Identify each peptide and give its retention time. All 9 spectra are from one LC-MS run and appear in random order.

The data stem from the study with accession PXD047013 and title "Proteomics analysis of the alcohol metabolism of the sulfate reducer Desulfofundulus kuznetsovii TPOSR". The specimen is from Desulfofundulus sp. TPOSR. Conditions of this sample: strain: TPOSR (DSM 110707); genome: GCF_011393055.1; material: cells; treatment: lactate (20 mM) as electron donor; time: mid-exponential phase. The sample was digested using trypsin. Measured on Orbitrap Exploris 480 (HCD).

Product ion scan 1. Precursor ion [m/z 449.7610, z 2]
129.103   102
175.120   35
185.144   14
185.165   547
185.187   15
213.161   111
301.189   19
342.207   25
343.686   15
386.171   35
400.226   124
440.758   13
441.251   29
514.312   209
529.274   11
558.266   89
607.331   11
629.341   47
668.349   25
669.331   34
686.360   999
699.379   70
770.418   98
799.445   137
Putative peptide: VIGDGRPGK 0.99
Labelled peaks:
129.103 y1-H2O
185.165 a2
213.161 b2
301.189 y3
343.686 y7²⁺
400.226 y8²⁺
440.758 parent-H2O²⁺
441.251 parent-NH3²⁺
514.312 y5
629.341 y6
668.349 y7-H2O
669.331 y7-NH3
686.360 y7
799.445 y8
RT: 7.3 min

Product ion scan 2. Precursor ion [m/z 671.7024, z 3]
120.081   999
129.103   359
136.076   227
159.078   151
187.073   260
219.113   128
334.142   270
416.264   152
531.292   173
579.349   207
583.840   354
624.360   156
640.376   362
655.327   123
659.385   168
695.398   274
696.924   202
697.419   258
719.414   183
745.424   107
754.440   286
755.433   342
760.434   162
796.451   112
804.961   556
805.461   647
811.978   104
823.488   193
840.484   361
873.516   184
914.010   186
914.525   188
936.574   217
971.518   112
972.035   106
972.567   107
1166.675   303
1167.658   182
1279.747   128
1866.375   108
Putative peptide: ADFATDLITEIKAHALGAR 0.99
Labelled peaks:
120.081 F immonium
159.078 a2
187.073 b2
219.113 int FA
334.142 b3
416.264 y4
583.840 y11²⁺
624.360 y6
640.376 y12²⁺
695.398 y7
696.924 y13²⁺
697.419 y13²⁺+i
745.424 y14-H2O²⁺
754.440 y14²⁺
796.451 y15-NH3²⁺
804.961 y15²⁺
805.461 y15²⁺+i
823.488 y8
840.484 y16²⁺
914.010 y17²⁺
936.574 y9
971.518 y18²⁺
1166.675 y11
1279.747 y12
RT: 45.9 min

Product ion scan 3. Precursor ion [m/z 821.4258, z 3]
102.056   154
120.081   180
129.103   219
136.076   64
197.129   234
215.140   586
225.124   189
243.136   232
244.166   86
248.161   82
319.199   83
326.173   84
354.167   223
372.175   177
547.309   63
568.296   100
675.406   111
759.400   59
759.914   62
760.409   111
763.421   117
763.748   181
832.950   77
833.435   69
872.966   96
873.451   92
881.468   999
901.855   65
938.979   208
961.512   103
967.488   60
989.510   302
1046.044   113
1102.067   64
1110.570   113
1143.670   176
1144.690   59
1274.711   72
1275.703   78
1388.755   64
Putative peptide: EIELTDPFENMGAQLVKEVATK 0.99
Labelled peaks:
102.056 a1
120.081 F immonium
129.103 y1-H2O
215.140 a2
225.124 b2-H2O
243.136 b2
248.161 y2
319.199 y3
354.167 b3-H2O
372.175 b3
547.309 y5
568.296 b5-H2O
675.406 y6
759.400 y14²⁺
832.950 y15²⁺
872.966 y16-NH3²⁺
881.468 y16²⁺
938.979 y17²⁺
989.510 y18²⁺
1046.044 y19²⁺
1102.067 y20-NH3²⁺
1110.570 y20²⁺
1143.670 y11
1274.711 y12
1388.755 y13
RT: 47.8 min

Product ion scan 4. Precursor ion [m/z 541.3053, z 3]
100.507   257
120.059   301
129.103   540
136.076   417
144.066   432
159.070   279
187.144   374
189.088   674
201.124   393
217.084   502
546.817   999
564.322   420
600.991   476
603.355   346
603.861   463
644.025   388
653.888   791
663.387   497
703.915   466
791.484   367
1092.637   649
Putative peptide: DTVTIGPFKVEFIR 0.99
Labelled peaks:
189.088 a2
201.124 int TV
217.084 b2
546.817 y9²⁺
564.322 y4
603.355 y10²⁺
603.861 y10²⁺+i
653.888 y11²⁺
663.387 y5
791.484 y6
1092.637 y9
RT: 44.4 min

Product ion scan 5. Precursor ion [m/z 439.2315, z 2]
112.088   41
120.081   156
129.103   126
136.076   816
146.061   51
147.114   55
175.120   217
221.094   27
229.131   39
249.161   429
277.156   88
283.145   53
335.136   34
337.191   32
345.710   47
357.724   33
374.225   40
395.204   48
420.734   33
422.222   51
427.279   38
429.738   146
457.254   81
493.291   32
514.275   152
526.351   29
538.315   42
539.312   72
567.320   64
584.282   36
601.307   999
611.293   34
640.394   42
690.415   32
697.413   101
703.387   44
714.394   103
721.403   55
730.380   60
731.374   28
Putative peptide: YLSGPANR 0.99
Labelled peaks:
112.088 R-NH3 immonium
136.076 Y immonium
175.120 y1
229.131 y4²⁺
249.161 a2
277.156 b2
457.254 y4
514.275 y5
584.282 y6-NH3
601.307 y6
714.394 y7
RT: 11.1 min

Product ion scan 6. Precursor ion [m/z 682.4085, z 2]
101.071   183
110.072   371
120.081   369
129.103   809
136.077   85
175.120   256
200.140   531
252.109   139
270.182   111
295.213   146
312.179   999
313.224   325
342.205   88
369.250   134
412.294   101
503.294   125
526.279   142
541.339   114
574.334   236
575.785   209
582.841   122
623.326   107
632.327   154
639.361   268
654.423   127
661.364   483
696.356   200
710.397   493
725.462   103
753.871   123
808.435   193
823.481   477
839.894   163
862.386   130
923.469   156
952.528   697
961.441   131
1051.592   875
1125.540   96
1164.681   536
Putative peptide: AKIVELALVDHR 0.99
Labelled peaks:
110.072 H immonium
175.120 y1
200.140 b2
295.213 b3-H2O
312.179 y2
313.224 b3
342.205 int IVE
412.294 b4
526.279 y4
541.339 b5
574.334 y10-NH3²⁺
582.841 y10²⁺
639.361 y5
654.423 b6
710.397 y6
725.462 b7
823.481 y7
952.528 y8
1051.592 y9
1164.681 y10
RT: 21.5 min

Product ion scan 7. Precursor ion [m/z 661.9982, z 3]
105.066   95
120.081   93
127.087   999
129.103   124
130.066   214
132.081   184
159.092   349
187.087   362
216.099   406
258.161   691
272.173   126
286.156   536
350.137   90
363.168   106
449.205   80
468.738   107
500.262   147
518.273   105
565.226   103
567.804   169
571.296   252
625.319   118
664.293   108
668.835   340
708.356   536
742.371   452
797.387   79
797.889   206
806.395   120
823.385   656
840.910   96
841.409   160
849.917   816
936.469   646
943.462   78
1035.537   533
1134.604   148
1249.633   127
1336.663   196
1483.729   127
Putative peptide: VWSQFSDVVIDHANNPR 0.99
Labelled peaks:
120.081 F immonium
159.092 W immonium
216.099 int SQ
258.161 a2
272.173 y2
286.156 b2
350.137 int FSD
363.168 int SQF
449.205 int FSDV
468.738 y8²⁺
500.262 y4
518.273 y9²⁺
567.804 y10²⁺
571.296 y5
625.319 y11²⁺
668.835 y12²⁺
708.356 y6
742.371 y13²⁺
797.387 y14-H2O²⁺
797.889 y14-NH3²⁺
806.395 y14²⁺
823.385 y7
840.910 y15-H2O²⁺
841.409 y15-NH3²⁺
849.917 y15²⁺
936.469 y8
1035.537 y9
1134.604 y10
1249.633 y11
1336.663 y12
1483.729 y13
RT: 29.0 min

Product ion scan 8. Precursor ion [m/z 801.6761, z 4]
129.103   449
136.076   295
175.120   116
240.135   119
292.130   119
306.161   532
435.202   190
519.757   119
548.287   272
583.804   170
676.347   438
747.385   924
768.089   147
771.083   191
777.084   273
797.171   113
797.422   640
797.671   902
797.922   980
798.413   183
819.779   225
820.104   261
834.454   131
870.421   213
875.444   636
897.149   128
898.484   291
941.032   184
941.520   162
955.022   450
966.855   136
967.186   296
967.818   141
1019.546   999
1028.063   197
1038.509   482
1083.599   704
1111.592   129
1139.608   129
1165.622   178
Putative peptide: MNLRPEEISSIIRQQIEKYQAQIEMR 0.99
Labelled peaks:
136.076 Y immonium
175.120 y1
292.130 int YQ
306.161 y2
435.202 y3
519.757 y8²⁺
548.287 y4
583.804 y9²⁺
676.347 y5
747.385 y6
777.084 b19³⁺
797.171 parent-H2O⁴⁺
797.422 parent-NH3⁴⁺
797.671 parent-NH3⁴⁺+i
797.922 parent-NH3⁴⁺+2i
819.779 b20³⁺
834.454 b14²⁺
870.421 b7
875.444 y7
897.149 y22³⁺
898.484 b15²⁺
955.022 b16²⁺
966.855 b24³⁺
967.186 b24³⁺+i
1019.546 b17²⁺
1038.509 y8
1083.599 b18²⁺
RT: 46.5 min

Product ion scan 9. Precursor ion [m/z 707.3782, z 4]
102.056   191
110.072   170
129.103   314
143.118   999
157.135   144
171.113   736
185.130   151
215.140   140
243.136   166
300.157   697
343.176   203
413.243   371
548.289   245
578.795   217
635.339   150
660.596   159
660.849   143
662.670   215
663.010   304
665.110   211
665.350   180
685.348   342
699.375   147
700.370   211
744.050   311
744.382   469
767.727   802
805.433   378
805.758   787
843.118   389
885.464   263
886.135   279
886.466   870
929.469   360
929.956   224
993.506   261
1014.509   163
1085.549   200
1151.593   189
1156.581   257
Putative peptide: GLELLAMLKEDSEKLAAESLHELMR 0.99
Labelled peaks:
102.056 E immonium
110.072 H immonium
143.118 a2
157.135 int LA-CO
171.113 b2
185.130 int LA
215.140 int LE-CO
243.136 int LE
300.157 b3
343.176 y5²⁺
413.243 b4
548.289 y4
578.795 y10²⁺
635.339 y11²⁺
662.670 y17³⁺
663.010 y17³⁺+i
685.348 y5
700.370 y18³⁺
744.050 y19³⁺
744.382 y19³⁺+i
767.727 y20³⁺
805.433 y21³⁺
843.118 y22³⁺
885.464 y7
886.135 y23³⁺
929.469 y16²⁺
993.506 y17²⁺
1014.509 y8
1085.549 y9
1156.581 y10
RT: 55.1 min